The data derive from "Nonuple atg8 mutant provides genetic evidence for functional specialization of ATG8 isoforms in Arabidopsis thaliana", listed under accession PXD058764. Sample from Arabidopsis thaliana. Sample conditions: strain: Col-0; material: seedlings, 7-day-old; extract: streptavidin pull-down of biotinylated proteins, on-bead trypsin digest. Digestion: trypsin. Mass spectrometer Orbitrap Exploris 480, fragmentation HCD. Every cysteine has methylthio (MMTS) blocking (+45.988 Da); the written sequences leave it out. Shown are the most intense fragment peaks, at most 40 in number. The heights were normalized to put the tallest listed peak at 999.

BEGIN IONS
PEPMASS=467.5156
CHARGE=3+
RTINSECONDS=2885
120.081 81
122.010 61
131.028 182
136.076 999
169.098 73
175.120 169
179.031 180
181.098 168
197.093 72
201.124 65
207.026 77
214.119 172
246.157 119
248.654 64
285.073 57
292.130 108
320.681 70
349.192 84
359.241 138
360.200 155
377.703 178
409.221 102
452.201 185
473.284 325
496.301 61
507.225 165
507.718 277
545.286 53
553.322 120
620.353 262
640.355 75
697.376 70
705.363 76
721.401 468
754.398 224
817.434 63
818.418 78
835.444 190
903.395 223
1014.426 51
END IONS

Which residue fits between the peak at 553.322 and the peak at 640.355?
Gap of 87.033 observed, consistent with residue mass 87.032 for serine (S).

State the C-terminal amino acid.
Arginine, i.e. R.

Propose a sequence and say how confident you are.
GCYQCGGSGHLAR [near certain]

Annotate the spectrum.
Imm-Y at 136.076, y1 at 175.120, a2 at 179.031, b2 at 207.026, y2 at 246.157, y4^2+ at 248.654, internal YQ at 292.130, y6^2+ at 320.681, y7^2+ at 349.192, y3 at 359.241, y8^2+ at 377.703, y9^2+ at 452.201, y4 at 496.301, y10-H2O^2+ at 507.225, y10-NH3^2+ at 507.718, y5 at 553.322, y6 at 640.355, y7 at 697.376, y8 at 754.398, y9 at 903.395, y10-NH3 at 1014.426

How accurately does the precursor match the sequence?
m/z (calc) = 467.5157; error = -0.3 ppm.

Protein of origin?
Cold shock protein 1 (CSP1, O65639), residues 254 to 266; it is shared, with other genes numbering 4.

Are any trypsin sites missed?
Missed cleavages: none.

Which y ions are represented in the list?
y1, y2, y3, y4, y5, y6, y7, y8 and y9.